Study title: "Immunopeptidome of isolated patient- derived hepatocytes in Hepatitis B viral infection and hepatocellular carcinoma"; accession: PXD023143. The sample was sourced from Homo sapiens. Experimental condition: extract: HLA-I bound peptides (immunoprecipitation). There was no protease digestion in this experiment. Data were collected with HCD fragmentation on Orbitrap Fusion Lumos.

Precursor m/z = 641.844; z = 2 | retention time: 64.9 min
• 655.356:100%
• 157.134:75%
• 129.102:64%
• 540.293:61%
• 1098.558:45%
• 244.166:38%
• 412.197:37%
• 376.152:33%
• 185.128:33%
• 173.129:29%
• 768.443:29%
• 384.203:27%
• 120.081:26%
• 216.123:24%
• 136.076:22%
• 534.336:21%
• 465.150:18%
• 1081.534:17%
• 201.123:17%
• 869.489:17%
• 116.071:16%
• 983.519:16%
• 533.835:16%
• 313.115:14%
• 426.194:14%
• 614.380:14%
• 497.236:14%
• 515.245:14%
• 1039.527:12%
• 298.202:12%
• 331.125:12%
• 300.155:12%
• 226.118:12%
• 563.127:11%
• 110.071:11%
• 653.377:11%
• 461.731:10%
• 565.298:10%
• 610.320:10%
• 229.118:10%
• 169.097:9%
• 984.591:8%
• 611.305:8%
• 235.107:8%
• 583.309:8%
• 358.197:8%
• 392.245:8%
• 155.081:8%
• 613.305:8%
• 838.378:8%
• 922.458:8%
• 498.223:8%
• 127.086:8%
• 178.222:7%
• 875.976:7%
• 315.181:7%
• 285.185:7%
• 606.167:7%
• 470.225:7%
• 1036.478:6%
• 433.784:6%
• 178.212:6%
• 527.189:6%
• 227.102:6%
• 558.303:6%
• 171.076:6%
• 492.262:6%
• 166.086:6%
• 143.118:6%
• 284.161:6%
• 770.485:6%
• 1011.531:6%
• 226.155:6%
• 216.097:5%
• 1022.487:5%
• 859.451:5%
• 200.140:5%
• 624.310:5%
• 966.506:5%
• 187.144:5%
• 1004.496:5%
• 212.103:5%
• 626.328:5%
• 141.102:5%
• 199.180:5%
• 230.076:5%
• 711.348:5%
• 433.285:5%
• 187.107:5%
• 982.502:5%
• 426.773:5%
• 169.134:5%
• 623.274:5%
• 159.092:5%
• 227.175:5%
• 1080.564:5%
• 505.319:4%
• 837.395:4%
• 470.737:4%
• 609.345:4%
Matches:
- ALDNTLPAGWKP | high, 99%
Modified residues: none
Chemical formula: C59H91N15O17
Cleavages seen: 8 of 11
Protein match: Carbamoyl-phosphate synthase [ammonia], mitochondrial (CPS1, P31327)
Protein positions: 340-351
Order not shown by the fragments: A1-L2, A8-W10
Peak identities: {"116.07": "y1", "157.13": "a2", "159.09": "imm W", "185.13": "b2", "226.12": "internal PAG", "226.16": "y2-H2O", "244.17": "y2", "300.16": "b3", "313.12": "internal DNT-H2O", "331.13": "internal DNT", "412.20": "internal PAGW", "497.24": "b5-H2O", "498.22": "b5-NH3", "515.25": "b5", "540.29": "internal PAGWK", "558.30": "y5", "610.32": "b6-H2O", "611.31": "b6-NH3", "655.36": "y6", "768.44": "y7", "869.49": "y8", "966.51": "y9-NH3", "1011.53": "a10", "1022.49": "b10-NH3", "1039.53": "b10", "1081.53": "y10-NH3", "1098.56": "y10"}